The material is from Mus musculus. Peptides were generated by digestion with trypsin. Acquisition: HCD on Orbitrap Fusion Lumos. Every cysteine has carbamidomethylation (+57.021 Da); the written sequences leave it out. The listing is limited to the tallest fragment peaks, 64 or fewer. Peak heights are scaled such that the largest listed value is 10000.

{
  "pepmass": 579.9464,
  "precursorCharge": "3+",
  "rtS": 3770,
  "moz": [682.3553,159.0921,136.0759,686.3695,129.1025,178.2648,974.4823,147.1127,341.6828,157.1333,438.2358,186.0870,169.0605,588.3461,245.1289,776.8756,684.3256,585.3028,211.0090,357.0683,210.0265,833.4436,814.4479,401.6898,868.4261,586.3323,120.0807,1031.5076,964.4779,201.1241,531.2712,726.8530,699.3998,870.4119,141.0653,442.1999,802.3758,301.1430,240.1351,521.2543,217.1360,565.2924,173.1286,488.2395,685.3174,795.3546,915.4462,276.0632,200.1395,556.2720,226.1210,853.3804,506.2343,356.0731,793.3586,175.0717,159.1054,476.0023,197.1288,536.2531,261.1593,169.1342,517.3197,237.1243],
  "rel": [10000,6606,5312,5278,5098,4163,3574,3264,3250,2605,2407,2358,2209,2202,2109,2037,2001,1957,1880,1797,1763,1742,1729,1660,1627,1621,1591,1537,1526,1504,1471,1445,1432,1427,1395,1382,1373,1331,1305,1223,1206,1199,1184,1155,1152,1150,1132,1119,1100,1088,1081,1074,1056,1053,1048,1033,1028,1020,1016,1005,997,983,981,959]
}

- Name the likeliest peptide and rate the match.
  ANTYEKYWPFYQK
ID confidence: 99%

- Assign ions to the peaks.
  120.0807  Imm-F
129.1025  y1-H2O
136.0759  Imm-Y
147.1127  y1
159.0921  Imm-W
169.0605  b2-NH3
186.0870  b2
341.6828  y5²⁺
438.2358  y3
536.2531  PFYQ internal
556.2720  y12³⁺
585.3028  y4
682.3553  y5
776.8756  y11²⁺
853.3804  b7-NH3
868.4261  y6
870.4119  b7
1031.5076  y7